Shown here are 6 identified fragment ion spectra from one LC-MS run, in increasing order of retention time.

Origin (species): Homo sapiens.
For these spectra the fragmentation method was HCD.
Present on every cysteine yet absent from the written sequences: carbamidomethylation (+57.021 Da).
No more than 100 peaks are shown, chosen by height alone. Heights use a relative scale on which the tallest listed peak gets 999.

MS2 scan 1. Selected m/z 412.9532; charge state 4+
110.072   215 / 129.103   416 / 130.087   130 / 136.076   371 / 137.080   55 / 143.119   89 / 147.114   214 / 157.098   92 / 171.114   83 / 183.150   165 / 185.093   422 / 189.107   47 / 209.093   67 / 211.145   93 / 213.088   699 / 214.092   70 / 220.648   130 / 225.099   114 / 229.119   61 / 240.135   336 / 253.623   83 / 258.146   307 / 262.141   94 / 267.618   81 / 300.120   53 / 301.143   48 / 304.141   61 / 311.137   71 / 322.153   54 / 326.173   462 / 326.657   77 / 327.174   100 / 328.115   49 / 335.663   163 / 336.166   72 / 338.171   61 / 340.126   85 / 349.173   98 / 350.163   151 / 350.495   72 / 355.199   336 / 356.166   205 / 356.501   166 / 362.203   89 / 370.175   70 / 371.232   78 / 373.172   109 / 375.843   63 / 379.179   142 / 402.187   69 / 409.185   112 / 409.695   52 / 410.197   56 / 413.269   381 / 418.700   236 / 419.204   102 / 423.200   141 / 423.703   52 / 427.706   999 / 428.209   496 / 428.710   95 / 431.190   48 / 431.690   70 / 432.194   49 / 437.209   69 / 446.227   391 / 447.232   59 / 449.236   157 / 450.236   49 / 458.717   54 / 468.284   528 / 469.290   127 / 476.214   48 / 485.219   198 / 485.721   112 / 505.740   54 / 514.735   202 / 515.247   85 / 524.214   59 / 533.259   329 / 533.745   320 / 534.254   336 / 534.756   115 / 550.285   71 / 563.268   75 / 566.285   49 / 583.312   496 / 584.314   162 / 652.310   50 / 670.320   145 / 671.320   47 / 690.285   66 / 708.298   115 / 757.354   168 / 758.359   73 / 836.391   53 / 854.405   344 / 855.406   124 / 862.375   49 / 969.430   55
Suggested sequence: KEPLDPDPSHSPSDK
Confidence in the match: almost certain, 99%
Close rivals: -
Assigned peaks: 110.07 -> immonium H | 129.10 -> y1-H2O | 130.09 -> y1-NH3 | 147.11 -> y1 | 157.10 -> PS-CO internal | 183.15 -> PL-CO internal | 185.09 -> PS internal | 211.15 -> PL internal | 213.09 -> DP internal | 214.09 -> DP internal isotope | 225.10 -> SH internal | 229.12 -> LD internal | 240.14 -> b2-H2O | 258.15 -> b2 | 262.14 -> y2 | 300.12 -> DPS internal | 304.14 -> PSH-H2O internal | 322.15 -> PSH internal | 326.17 -> PLD internal | 326.66 -> y6-H2O++ | 327.17 -> PLD internal isotope | 328.12 -> DPD internal | 335.66 -> y6++ | 336.17 -> y6++ isotope | 338.17 -> b3-NH3 | 349.17 -> y3 | 355.20 -> b3 | 356.17 -> y10+++ | 356.50 -> y10+++ isotope | 370.18 -> y7-H2O++ | 379.18 -> y7++ | 409.19 -> PSHS internal | 418.70 -> y8-H2O++ | 419.20 -> y8-H2O++ isotope | 427.71 -> y8++ | 428.21 -> y8++ isotope | 428.71 -> y8++ 2nd isotope | 446.23 -> y4 | 447.23 -> y4 isotope | 468.28 -> b4 | 469.29 -> b4 isotope | 476.21 -> y9-H2O++ | 485.22 -> y9++ | 485.72 -> y9++ isotope | 515.25 -> y5-H2O | 533.26 -> y5 | 533.75 -> y10++ | 566.29 -> b5-NH3 | 583.31 -> b5 | 584.31 -> b5 isotope | 652.31 -> y6-H2O | 670.32 -> y6 | 671.32 -> y6 isotope | 757.35 -> y7 | 758.36 -> y7 isotope | 836.39 -> y8-H2O | 854.41 -> y8 | 855.41 -> y8 isotope | 969.43 -> y9

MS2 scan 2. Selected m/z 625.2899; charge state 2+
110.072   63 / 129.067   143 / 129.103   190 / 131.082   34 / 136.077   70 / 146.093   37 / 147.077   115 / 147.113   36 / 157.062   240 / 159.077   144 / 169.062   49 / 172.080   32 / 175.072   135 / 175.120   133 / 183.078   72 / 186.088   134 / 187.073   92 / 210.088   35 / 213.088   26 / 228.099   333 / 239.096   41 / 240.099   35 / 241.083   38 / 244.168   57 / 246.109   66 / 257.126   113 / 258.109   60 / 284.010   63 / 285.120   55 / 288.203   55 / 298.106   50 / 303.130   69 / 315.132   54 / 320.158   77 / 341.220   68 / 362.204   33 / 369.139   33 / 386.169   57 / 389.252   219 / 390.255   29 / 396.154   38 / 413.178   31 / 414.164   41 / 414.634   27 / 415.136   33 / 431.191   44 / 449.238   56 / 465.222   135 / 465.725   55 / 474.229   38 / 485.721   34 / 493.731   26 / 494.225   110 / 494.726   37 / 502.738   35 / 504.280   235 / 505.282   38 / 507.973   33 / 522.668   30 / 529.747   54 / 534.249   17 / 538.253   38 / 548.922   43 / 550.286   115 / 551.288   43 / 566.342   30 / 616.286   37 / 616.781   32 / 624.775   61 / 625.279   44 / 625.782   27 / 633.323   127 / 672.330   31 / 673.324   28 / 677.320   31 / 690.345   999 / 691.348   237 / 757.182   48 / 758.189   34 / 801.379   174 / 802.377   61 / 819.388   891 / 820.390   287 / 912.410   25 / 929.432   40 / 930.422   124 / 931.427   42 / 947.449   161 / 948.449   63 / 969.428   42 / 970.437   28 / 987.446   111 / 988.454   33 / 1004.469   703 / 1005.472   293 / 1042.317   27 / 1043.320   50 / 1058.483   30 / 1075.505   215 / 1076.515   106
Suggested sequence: SSAGQEGEDTLR
Confidence in the match: almost certain, 99%
Close rivals: -
Assigned peaks: 129.07 -> AG internal | 131.08 -> SA-CO internal | 147.08 -> a2 | 157.06 -> b2-H2O | 159.08 -> SA internal | 169.06 -> EG-H2O internal | 175.07 -> b2 | 175.12 -> y1 | 186.09 -> GQ internal | 187.07 -> EG internal | 228.10 -> b3-H2O | 240.10 -> QE-H2O internal | 246.11 -> b3 | 257.13 -> AGQ internal | 258.11 -> QE internal | 285.12 -> b4-H2O | 288.20 -> y2 | 303.13 -> b4 | 315.13 -> GQE internal | 386.17 -> AGQE internal | 389.25 -> y3 | 390.26 -> y3 isotope | 413.18 -> b5-H2O | 414.16 -> b5-NH3 | 431.19 -> b5 | 465.22 -> y8-H2O++ | 465.73 -> y8-H2O++ isotope | 474.23 -> y8++ | 493.73 -> y9-H2O++ | 494.23 -> y9-NH3++ | 494.73 -> y9-NH3++ isotope | 502.74 -> y9++ | 504.28 -> y4 | 505.28 -> y4 isotope | 529.75 -> y10-NH3++ | 538.25 -> y10++ | 616.29 -> p-H2O++ | 633.32 -> y5 | 672.33 -> y6-H2O | 673.32 -> y6-NH3 | 690.35 -> y6 | 691.35 -> y6 isotope | 801.38 -> y7-H2O | 802.38 -> y7-H2O isotope | 819.39 -> y7 | 820.39 -> y7 isotope | 929.43 -> y8-H2O | 930.42 -> y8-NH3 | 931.43 -> y8-NH3 isotope | 947.45 -> y8 | 948.45 -> y8 isotope | 987.45 -> y9-NH3 | 988.45 -> y9-NH3 isotope | 1004.47 -> y9 | 1005.47 -> y9 isotope | 1058.48 -> y10-NH3 | 1075.51 -> y10 | 1076.52 -> y10 isotope

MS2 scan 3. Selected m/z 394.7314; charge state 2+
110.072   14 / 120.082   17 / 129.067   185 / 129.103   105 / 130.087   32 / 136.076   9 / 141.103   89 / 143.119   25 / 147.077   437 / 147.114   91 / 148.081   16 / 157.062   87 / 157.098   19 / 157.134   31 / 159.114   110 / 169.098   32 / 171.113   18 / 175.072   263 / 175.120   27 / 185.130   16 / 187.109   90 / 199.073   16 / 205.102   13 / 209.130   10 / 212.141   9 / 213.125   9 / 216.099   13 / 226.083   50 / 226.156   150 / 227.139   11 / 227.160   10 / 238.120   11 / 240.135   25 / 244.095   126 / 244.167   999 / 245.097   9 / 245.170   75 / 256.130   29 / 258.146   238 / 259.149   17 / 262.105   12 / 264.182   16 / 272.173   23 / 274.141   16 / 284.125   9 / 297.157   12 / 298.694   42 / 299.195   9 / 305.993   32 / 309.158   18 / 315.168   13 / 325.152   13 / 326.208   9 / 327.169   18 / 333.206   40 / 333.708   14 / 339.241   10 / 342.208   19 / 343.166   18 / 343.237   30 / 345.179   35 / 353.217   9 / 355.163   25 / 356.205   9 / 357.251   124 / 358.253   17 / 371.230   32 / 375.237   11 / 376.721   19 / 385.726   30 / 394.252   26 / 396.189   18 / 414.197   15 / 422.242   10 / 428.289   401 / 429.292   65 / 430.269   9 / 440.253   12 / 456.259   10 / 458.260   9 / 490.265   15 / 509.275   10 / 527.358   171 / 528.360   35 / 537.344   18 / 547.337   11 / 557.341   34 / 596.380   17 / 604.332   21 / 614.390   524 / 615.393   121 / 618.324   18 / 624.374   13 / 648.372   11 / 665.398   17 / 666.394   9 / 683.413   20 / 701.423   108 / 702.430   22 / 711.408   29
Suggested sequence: SSSVALPK
Confidence in the match: almost certain, 99%
Close rivals: -
Assigned peaks: 129.10 -> y1-H2O | 130.09 -> y1-NH3 | 143.12 -> VA-CO internal | 147.08 -> a2 | 147.11 -> y1 | 148.08 -> a2 isotope | 157.06 -> b2-H2O | 157.13 -> AL-CO internal | 159.11 -> SV-CO internal | 169.10 -> SV-H2O internal | 171.11 -> VA internal | 175.07 -> b2 | 185.13 -> AL internal | 187.11 -> SV internal | 226.16 -> y2-H2O | 227.14 -> y2-NH3 | 227.16 -> y2-H2O isotope | 240.14 -> SVA-H2O internal | 244.10 -> b3-H2O | 244.17 -> y2 | 245.10 -> b3-H2O isotope | 245.17 -> y2 isotope | 256.13 -> SSV-H2O internal | 258.15 -> SVA internal | 259.15 -> SVA internal isotope | 262.11 -> b3 | 264.18 -> y5++ | 274.14 -> SSV internal | 298.69 -> y6-H2O++ | 299.20 -> y6-H2O++ isotope | 339.24 -> y3-H2O | 342.21 -> y7-H2O++ | 343.17 -> b4-H2O | 345.18 -> SSVA internal | 357.25 -> y3 | 358.25 -> y3 isotope | 371.23 -> SVAL internal | 385.73 -> p-H2O++ | 414.20 -> b5-H2O | 428.29 -> y4 | 429.29 -> y4 isotope | 527.36 -> y5 | 528.36 -> y5 isotope | 596.38 -> y6-H2O | 614.39 -> y6 | 615.39 -> y6 isotope | 683.41 -> y7-H2O | 701.42 -> y7 | 702.43 -> y7 isotope

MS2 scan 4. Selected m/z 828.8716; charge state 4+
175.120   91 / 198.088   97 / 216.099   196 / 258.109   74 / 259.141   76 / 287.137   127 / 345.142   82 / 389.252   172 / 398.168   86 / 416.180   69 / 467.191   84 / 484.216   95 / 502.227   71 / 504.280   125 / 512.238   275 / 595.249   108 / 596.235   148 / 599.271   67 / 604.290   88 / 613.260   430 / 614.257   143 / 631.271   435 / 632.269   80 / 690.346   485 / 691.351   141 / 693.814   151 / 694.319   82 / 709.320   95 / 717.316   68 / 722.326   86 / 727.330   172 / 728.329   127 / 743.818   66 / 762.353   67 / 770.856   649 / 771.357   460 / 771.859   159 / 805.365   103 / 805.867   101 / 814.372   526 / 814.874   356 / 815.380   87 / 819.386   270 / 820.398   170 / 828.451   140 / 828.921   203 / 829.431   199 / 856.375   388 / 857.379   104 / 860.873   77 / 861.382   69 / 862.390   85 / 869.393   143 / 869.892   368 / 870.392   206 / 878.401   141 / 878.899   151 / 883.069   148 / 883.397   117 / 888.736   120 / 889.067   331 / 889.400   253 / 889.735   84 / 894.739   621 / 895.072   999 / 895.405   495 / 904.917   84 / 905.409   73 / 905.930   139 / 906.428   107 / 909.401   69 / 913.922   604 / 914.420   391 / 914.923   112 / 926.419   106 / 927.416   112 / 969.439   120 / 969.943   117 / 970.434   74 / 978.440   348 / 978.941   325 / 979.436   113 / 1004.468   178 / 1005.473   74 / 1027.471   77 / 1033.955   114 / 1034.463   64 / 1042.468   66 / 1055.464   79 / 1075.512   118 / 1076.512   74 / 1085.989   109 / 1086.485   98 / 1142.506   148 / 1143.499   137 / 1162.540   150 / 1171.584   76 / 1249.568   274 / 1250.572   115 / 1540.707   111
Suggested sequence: GTGASQEPPTTDSQEAQSPGHSSAGQEGEDTLR
Confidence in the match: almost certain, 99%
Close rivals: -
Assigned peaks: 175.12 -> y1 | 198.09 -> b3-H2O | 216.10 -> b3 | 258.11 -> QE internal | 259.14 -> a4 | 287.14 -> b4 | 345.14 -> SQE internal | 389.25 -> y3 | 416.18 -> ASQE internal | 484.22 -> b6-H2O | 502.23 -> b6 | 504.28 -> y4 | 512.24 -> PPTTD internal | 599.27 -> PPTTDS internal | 613.26 -> b7-H2O | 614.26 -> b7-H2O isotope | 631.27 -> b7 | 632.27 -> b7 isotope | 690.35 -> y6 | 691.35 -> y6 isotope | 693.81 -> y13++ | 694.32 -> y13++ isotope | 722.33 -> y14++ | 770.86 -> y15++ | 771.36 -> y15++ isotope | 771.86 -> y15++ 2nd isotope | 805.37 -> y16-H2O++ | 805.87 -> y16-H2O++ isotope | 814.37 -> y16++ | 814.87 -> y16++ isotope | 815.38 -> y16++ 2nd isotope | 819.39 -> y7 | 862.39 -> y25+++ | 869.39 -> y17-H2O++ | 869.89 -> y17-NH3++ | 870.39 -> y17-NH3++ isotope | 878.40 -> y17++ | 878.90 -> y17++ isotope | 894.74 -> y26+++ | 895.07 -> y26+++ isotope | 895.41 -> y26+++ 2nd isotope | 904.92 -> y18-H2O++ | 909.40 -> b10-NH3 | 913.92 -> y18++ | 914.42 -> y18++ isotope | 914.92 -> y18++ 2nd isotope | 926.42 -> b10 | 927.42 -> b10 isotope | 969.44 -> y19-H2O++ | 969.94 -> y19-H2O++ isotope | 978.44 -> y19++ | 978.94 -> y19++ isotope | 979.44 -> y19++ 2nd isotope | 1004.47 -> y9 | 1005.47 -> y9 isotope | 1027.47 -> b11 | 1033.96 -> y20-NH3++ | 1034.46 -> y20-NH3++ isotope | 1042.47 -> y20++ | 1075.51 -> y10 | 1076.51 -> y10 isotope | 1085.99 -> y21++ | 1086.49 -> y21++ isotope | 1142.51 -> b12 | 1162.54 -> y11 | 1249.57 -> y12 | 1250.57 -> y12 isotope | 1540.71 -> y15

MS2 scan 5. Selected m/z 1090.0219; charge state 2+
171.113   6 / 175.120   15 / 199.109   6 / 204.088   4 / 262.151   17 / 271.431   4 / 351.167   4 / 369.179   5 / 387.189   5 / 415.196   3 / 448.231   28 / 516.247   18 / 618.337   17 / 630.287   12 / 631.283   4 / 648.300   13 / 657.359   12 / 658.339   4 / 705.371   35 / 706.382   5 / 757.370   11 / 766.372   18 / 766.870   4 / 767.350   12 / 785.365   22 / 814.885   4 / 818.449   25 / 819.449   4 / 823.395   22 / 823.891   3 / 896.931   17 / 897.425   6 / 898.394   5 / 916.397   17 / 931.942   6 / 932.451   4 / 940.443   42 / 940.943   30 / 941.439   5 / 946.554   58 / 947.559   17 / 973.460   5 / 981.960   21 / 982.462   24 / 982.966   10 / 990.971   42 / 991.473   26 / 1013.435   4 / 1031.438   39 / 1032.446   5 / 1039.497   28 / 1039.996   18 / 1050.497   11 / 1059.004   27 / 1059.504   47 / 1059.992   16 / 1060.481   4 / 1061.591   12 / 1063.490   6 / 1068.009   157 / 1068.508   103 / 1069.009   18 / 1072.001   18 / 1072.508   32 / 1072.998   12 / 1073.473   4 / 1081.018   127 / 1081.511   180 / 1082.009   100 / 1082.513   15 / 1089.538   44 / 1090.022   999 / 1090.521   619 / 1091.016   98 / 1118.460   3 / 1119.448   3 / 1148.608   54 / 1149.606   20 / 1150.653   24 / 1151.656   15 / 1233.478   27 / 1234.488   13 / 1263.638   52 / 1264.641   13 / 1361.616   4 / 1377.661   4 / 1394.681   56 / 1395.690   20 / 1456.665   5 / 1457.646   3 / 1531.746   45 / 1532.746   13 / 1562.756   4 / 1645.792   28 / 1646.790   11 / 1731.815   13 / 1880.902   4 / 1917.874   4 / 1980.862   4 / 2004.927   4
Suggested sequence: TPTSFNHMDSDKLSGLWSR
Confidence in the match: almost certain, 99%
Close rivals: -
Assigned peaks: 171.11 -> a2 | 175.12 -> y1 | 199.11 -> b2 | 262.15 -> y2 | 369.18 -> b4-H2O | 387.19 -> b4 | 448.23 -> y3 | 516.25 -> b5-H2O | 618.34 -> y5 | 630.29 -> b6-H2O | 648.30 -> b6 | 705.37 -> y6 | 757.37 -> y13-H2O++ | 766.37 -> y13++ | 766.87 -> y13++ isotope | 767.35 -> b7-H2O | 785.37 -> b7 | 814.89 -> y14-NH3++ | 818.45 -> y7 | 819.45 -> y7 isotope | 823.40 -> y14++ | 823.89 -> y14++ isotope | 896.93 -> y15++ | 897.43 -> y15++ isotope | 898.39 -> b8-H2O | 916.40 -> b8 | 931.94 -> y16-NH3++ | 932.45 -> y16-NH3++ isotope | 940.44 -> y16++ | 940.94 -> y16++ isotope | 941.44 -> y16++ 2nd isotope | 946.55 -> y8 | 947.56 -> y8 isotope | 981.96 -> y17-H2O++ | 982.46 -> y17-H2O++ isotope | 982.97 -> y17-H2O++ 2nd isotope | 990.97 -> y17++ | 991.47 -> y17++ isotope | 1013.44 -> b9-H2O | 1031.44 -> b9 | 1032.45 -> b9 isotope | 1039.50 -> y18++ | 1040.00 -> y18++ isotope | 1061.59 -> y9 | 1081.02 -> p-H2O++ | 1081.51 -> p-H2O++ isotope | 1082.01 -> p-H2O++ 2nd isotope | 1082.51 -> p-H2O++ 3rd isotope | 1090.02 -> p++ | 1090.52 -> p++ isotope | 1091.02 -> p++ 2nd isotope | 1118.46 -> b10 | 1148.61 -> y10 | 1149.61 -> y10 isotope | 1233.48 -> b11 | 1234.49 -> b11 isotope | 1263.64 -> y11 | 1264.64 -> y11 isotope | 1377.66 -> y12-NH3 | 1394.68 -> y12 | 1395.69 -> y12 isotope | 1456.67 -> b13-H2O | 1457.65 -> b13-NH3 | 1531.75 -> y13 | 1532.75 -> y13 isotope | 1645.79 -> y14 | 1646.79 -> y14 isotope | 1731.82 -> b16 | 1917.87 -> b17 | 2004.93 -> b18

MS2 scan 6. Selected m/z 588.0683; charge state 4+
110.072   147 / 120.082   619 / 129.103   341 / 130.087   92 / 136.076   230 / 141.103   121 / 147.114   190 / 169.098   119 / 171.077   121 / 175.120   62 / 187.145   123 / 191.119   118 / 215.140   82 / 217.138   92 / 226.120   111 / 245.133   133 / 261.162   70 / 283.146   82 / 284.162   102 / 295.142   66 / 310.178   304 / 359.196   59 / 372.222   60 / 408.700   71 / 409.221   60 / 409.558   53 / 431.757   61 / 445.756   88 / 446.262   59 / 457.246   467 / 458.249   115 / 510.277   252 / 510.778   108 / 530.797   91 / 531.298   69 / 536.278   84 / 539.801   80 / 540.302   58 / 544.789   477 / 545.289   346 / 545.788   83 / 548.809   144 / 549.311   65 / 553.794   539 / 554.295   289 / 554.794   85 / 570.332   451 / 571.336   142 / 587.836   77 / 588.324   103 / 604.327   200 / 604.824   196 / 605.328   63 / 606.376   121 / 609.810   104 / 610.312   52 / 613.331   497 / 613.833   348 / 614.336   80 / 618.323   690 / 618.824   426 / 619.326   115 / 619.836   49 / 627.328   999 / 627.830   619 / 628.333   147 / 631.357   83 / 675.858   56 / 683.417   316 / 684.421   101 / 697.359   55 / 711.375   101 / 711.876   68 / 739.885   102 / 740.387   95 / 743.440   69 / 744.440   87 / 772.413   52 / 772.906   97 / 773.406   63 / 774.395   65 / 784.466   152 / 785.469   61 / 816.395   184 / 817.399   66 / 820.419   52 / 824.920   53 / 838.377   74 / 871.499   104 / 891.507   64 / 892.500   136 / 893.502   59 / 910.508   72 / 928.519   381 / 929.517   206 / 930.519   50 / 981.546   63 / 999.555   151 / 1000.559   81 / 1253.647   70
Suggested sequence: KAAVVHHFESFPAGSTLIFYK
Confidence in the match: almost certain, 99%
Close rivals: -
Assigned peaks: 110.07 -> immonium H | 120.08 -> immonium F | 129.10 -> y1-H2O | 130.09 -> y1-NH3 | 136.08 -> immonium Y | 141.10 -> PA-CO internal | 147.11 -> y1 | 169.10 -> PA internal | 187.15 -> TL-CO internal | 215.14 -> TL internal | 226.12 -> PAG internal | 261.16 -> IF internal | 310.18 -> y2 | 359.20 -> GSTL internal | 372.22 -> b7++ | 445.76 -> b8++ | 446.26 -> b8++ isotope | 457.25 -> y3 | 458.25 -> y3 isotope | 510.28 -> b9++ | 510.78 -> b9++ isotope | 539.80 -> y10-H2O++ | 540.30 -> y10-H2O++ isotope | 544.79 -> b10-H2O++ | 545.29 -> b10-H2O++ isotope | 545.79 -> b10-H2O++ 2nd isotope | 548.81 -> y10++ | 549.31 -> y10++ isotope | 553.79 -> b10++ | 554.30 -> b10++ isotope | 554.79 -> b10++ 2nd isotope | 570.33 -> y4 | 571.34 -> y4 isotope | 606.38 -> b6 | 618.32 -> b11-H2O++ | 618.82 -> b11-H2O++ isotope | 619.33 -> b11-H2O++ 2nd isotope | 627.33 -> b11++ | 627.83 -> b11++ isotope | 628.33 -> b11++ 2nd isotope | 675.86 -> b12++ | 683.42 -> y5 | 684.42 -> y5 isotope | 711.38 -> b13++ | 711.88 -> b13++ isotope | 739.89 -> b14++ | 740.39 -> b14++ isotope | 743.44 -> b7 | 774.40 -> b15-H2O++ | 784.47 -> y6 | 785.47 -> y6 isotope | 824.92 -> b16-H2O++ | 871.50 -> y7 | 910.51 -> y8-H2O | 928.52 -> y8 | 929.52 -> y8 isotope | 930.52 -> y8 2nd isotope | 981.55 -> y9-H2O | 999.56 -> y9 | 1000.56 -> y9 isotope | 1253.65 -> b11